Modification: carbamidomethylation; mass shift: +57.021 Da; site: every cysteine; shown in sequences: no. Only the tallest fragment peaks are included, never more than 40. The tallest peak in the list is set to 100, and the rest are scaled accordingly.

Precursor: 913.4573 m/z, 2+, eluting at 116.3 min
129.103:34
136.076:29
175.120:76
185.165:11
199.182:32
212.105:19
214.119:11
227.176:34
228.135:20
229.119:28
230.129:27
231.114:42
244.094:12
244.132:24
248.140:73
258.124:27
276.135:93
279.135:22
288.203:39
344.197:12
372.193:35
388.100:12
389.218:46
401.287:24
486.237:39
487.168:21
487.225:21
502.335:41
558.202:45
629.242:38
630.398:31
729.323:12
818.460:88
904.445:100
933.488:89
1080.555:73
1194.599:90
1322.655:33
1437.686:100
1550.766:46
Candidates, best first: {"QFIDQNFDGMQTLIR": 0.99}
Elemental formula: C80H124N22O25S
Matched intensity: 78%
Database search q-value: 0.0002
Protein: Calcium-transporting ATPase (NEMVEDRAFT_v1g166010, A7S3H9)
Location: 33-47
Organism: Nematostella vectensis
Peak annotations: 175.120 -> y1, 199.182 -> LI-CO internal, 227.176 -> LI internal, 229.119 -> ID internal, 244.094 -> DQ internal, 248.140 -> a2, 258.124 -> b2-H2O, 276.135 -> b2, 288.203 -> y2, 372.193 -> b3-NH3, 389.218 -> b3, 401.287 -> y3, 486.237 -> b4-H2O, 487.225 -> b4-NH3, 502.335 -> y4, 630.398 -> y5, 729.323 -> b6-NH3, 818.460 -> y7, 904.445 -> precursor-H2O++, 933.488 -> y8, 1080.555 -> y9, 1194.599 -> y10, 1322.655 -> y11, 1437.686 -> y12, 1550.766 -> y13

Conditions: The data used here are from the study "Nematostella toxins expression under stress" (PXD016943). Species sampled: Nematostella vectensis. The sample: material: whole polyps (3 females pooled); strain: North Carolina population; treatment: control (20 °C, normal conditions). Protease for the digest: trypsin. MS/MS on Q Exactive, fragmentation by HCD.